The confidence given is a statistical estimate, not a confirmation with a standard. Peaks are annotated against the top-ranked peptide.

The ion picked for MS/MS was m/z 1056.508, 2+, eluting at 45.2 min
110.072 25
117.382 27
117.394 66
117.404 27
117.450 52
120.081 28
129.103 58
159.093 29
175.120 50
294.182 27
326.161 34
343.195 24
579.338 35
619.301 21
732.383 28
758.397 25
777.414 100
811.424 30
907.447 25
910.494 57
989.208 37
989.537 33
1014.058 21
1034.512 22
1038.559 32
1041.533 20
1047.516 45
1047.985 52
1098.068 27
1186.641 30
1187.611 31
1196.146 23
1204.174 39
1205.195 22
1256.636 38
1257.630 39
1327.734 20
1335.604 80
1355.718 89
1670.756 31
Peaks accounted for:
159.093	imm W
175.120	y1+
326.161	b2-NH3+
777.414	y7+
1047.516	precursor-H2O++
1047.985	precursor-NH3++
1335.604	b10+
1670.756	y14+
Call: WRVPSYMNWDALGVMMR
Estimated confidence: weak
Precursor neutral mass: 2111.001 Da

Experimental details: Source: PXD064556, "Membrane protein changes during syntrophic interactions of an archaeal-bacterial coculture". Species listed for the study: Nitratidesulfovibrio vulgaris str. Hildenborough and Methanococcus maripaludis S2. Experimental condition: material: whole cells; medium: CCMA medium, anaerobic, 37 °C; time: stationary phase. The proteins were cleaved with trypsin. Setup: Orbitrap Exploris 480, HCD.